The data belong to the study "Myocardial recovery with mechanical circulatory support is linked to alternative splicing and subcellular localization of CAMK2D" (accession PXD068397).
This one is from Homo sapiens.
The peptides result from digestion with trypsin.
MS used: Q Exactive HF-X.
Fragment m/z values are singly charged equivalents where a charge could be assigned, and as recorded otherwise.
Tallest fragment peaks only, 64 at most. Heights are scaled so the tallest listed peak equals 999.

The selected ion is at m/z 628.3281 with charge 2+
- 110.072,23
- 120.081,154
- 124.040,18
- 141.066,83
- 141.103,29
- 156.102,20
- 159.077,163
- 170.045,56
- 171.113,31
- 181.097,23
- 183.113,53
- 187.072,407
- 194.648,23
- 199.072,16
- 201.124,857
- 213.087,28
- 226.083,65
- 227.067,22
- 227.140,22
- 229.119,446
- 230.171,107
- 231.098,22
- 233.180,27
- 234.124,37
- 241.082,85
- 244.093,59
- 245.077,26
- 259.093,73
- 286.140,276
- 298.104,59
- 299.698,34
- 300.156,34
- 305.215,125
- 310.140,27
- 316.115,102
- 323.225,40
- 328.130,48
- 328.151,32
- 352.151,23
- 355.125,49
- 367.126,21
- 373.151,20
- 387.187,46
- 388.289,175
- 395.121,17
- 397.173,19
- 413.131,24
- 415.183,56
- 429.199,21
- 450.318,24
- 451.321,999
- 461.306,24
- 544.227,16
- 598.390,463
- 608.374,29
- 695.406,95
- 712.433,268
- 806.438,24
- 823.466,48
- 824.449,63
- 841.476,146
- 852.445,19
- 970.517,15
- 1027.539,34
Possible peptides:
1) DLGEENFK(+304.21)	99%
Monoisotopic mass: 1254.6417 Da
Precursor mass error: -0.0 ppm
Matched intensity: 81%
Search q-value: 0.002
Measured neutral mass: 1254.642 Da
Peak identities: 120.08 (imm F); 159.08 (internal GE-CO); 171.11 (internal LG); 187.07 (internal GE); 201.12 (a2); 226.08 (internal EN-H2O); 229.12 (b2); 231.10 (internal EE-CO); 241.08 (internal EE-H2O); 244.09 (internal EN); 259.09 (internal EE); 286.14 (b3); 298.10 (internal GEE-H2O); 300.16 (internal LGE); 305.22 (intact tag); 316.12 (internal GEE); 387.19 (a4); 397.17 (b4-H2O); 415.18 (b4); 429.20 (internal LGEE); 451.32 (y1); 544.23 (b5); 598.39 (y2); 695.41 (y3-NH3); 712.43 (y3); 823.47 (y4-H2O); 824.45 (y4-NH3); 841.48 (y4); 970.52 (y5); 1027.54 (y6)